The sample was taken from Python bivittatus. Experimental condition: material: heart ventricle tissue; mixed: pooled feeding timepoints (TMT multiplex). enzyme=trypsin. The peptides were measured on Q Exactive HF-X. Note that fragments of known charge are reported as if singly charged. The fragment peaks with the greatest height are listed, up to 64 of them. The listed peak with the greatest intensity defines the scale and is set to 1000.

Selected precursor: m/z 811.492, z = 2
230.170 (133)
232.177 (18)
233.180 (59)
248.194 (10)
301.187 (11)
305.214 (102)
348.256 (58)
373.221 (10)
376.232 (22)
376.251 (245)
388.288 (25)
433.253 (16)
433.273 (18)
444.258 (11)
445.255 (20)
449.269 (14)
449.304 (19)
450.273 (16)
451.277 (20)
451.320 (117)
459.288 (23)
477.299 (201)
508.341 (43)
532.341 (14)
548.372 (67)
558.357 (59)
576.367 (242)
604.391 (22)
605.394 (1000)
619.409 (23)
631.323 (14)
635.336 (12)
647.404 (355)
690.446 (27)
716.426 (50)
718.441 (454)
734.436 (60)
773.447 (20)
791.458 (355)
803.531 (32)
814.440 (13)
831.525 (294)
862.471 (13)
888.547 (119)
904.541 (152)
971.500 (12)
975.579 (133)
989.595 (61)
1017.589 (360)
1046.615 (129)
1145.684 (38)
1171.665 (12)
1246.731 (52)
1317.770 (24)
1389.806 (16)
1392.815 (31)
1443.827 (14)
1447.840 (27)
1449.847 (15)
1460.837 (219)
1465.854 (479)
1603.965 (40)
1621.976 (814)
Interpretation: (+304.21)-ATVAAIGEPGK(+304.21)
Match probability: 99%
Mods: a TMTpro tag on the N-terminus and a TMTpro tag on K11
Formula: C60[13C]14H126N14[15N]4O21
Matched intensity: 81%
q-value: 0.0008
Protein: Myosin heavy chain, cardiac muscle isoform isoform X3 (LOC103050634, A0A9F2QWV4)
Position in protein: 283-293
Taxon: Python bivittatus
Measured neutral mass: 1620.969 Da
Order not fixed by the main ion series: none
Peaks accounted for: 451.32 (y1); 508.34 (y2); 605.39 (y3); 734.44 (y4); 791.46 (y5); 904.54 (y6); 975.58 (y7); 1046.62 (y8); 1145.68 (y9); 1246.73 (y10); 376.25 (b1); 477.30 (b2); 576.37 (b3); 647.40 (b4); 718.44 (b5); 831.53 (b6); 888.55 (b7); 1017.59 (b8); 1171.67 (b10); 716.43 (y4-H2O); 773.45 (y5-H2O); 444.26 (y6-NH3 2+); 459.29 (b2-H2O); 558.36 (b3-H2O); 348.26 (a1); 449.30 (a2); 548.37 (a3); 619.41 (a4); 690.45 (a5); 803.53 (a6); 989.60 (a8); 1621.98 (parent); 305.21 (cleaved tag)